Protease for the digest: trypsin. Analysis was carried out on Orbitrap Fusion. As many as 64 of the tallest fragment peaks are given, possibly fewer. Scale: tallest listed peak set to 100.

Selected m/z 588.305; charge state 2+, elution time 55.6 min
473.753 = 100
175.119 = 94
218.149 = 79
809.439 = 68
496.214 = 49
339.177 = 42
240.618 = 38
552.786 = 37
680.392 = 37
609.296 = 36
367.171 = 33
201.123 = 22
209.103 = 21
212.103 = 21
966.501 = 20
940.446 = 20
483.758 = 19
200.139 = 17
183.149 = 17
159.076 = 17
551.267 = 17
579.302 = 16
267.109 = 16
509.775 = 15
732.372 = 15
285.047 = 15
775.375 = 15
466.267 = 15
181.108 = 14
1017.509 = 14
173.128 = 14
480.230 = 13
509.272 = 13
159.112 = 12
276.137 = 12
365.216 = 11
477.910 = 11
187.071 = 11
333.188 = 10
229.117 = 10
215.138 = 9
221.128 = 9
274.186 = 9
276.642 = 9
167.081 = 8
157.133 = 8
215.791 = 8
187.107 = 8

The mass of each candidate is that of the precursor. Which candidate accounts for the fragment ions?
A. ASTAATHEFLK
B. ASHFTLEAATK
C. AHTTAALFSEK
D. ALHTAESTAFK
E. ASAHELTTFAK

Answer E: ASAHELTTFAK. A count of matched b and y ions gives 3 for A, 3 for B, 2 for C, 3 for D and 12 for E.

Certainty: high, 99%
Peak labels:
* 473.753 = y8++
* 218.149 = y2
* 809.439 = y7
* 496.214 = b5
* 339.177 = a4
* 552.786 = y10++
* 680.392 = y6
* 609.296 = b6
* 367.171 = b4
* 201.123 = y2-NH3
* 209.103 = int AH
* 212.103 = b3-H2O
* 940.446 = b9-H2O
* 200.139 = y2-H2O
* 159.076 = b2
* 579.302 = precursor-H2O++
* 267.109 = int HE
* 509.775 = y9++ 13C
* 466.267 = y4
* 181.108 = int AH-CO
* 509.272 = y9++
* 365.216 = y3
* 215.138 = int LT